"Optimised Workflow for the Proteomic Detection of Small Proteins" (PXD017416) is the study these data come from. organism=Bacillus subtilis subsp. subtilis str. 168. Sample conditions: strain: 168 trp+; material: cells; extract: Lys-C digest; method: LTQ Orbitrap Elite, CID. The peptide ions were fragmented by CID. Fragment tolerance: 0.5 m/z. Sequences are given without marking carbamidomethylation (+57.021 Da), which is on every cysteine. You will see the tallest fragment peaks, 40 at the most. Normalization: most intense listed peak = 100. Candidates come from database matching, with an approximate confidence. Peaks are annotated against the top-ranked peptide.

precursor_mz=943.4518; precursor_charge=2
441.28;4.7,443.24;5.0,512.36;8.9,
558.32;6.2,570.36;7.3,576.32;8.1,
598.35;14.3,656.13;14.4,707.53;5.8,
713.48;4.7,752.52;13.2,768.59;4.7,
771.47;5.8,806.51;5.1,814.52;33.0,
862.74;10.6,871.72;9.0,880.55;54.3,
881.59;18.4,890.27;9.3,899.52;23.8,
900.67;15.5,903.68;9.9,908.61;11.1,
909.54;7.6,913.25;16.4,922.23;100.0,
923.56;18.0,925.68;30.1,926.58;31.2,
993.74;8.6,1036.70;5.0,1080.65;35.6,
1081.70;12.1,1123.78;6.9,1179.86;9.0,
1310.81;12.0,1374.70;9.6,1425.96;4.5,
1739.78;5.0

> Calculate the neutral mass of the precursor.
That works out to 1884.889 Da: (m/z − 1.00728) × 2.

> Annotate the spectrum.
443.24 b4-H2O; 512.36 y4; 558.32 b5-H2O; 576.32 b5; 656.13 y11²⁺; 707.53 b6; 713.48 y12²⁺; 806.51 b7; 814.52 y14²⁺; 862.74 y15-H2O²⁺; 871.72 y15²⁺; 880.55 y7; 881.59 y7 M+1; 993.74 y8; 1080.65 y9; 1081.70 y9 M+1; 1179.86 y10; 1310.81 y11; 1374.70 b12; 1425.96 y12; 1739.78 b15

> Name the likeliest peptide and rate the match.
(carb)-TNTTDMVSIPRDTYTK - fairly high

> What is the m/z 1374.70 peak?
The peak at m/z 1374.70 is assigned to b12, which represents the first 12 residues (TNTTDMVSIPRD), charge 1+.

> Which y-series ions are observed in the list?
y4, y7, y8, y9, y10, y11, y12, y14 and y15.

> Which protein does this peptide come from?
Polyisoprenyl-teichoic acid--peptidoglycan teichoic acid transferase TagU (tagU, Q02115), residues 96 to 111 (not unique: other genes encoding it, 1).